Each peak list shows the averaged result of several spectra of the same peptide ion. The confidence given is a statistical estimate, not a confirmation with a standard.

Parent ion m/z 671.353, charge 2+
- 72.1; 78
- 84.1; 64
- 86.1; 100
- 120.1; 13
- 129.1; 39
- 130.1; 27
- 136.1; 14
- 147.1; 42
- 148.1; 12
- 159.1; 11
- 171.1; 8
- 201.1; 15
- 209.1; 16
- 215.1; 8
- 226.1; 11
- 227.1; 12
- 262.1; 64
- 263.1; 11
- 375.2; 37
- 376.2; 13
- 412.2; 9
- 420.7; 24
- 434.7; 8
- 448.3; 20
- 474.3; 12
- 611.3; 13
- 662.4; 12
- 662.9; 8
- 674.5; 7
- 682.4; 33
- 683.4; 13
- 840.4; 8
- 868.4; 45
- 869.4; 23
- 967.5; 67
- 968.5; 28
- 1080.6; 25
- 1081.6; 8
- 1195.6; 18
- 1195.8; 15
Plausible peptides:
#1 Q(pyro)YM(ox)PVIHVLSR (high, 90%)
Mods: cyclisation to pyroglutamate on Q1 and oxidation on M3
Molecular formula: C61H96N16O16S
Calculated monoisotopic mass: 1340.6911 Da
Explained intensity: 63%
Residues the ladder does not order: Q1-P4, V5-I6, S10-R11
Peak assignments: 262.1 y2, 375.2 y3, 474.3 y4, 611.3 y5, 412.2 y7^2, 868.4 b7, 434.7 b7^2, 967.5 b8, 1080.6 b9, 84.1 a1, 840.4 a7, 662.4 precursor-H2O^2, 72.1 immonium V, 86.1 immonium L/I, 136.1 immonium Y, 376.2 y3 isotope, 869.4 b7 isotope, 968.5 b8 isotope, 1081.6 b9 isotope

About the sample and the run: The sample originates from Rattus norvegicus. MS2 fragmentation method: CID. Expect fragment mass errors of up to 0.5 m/z.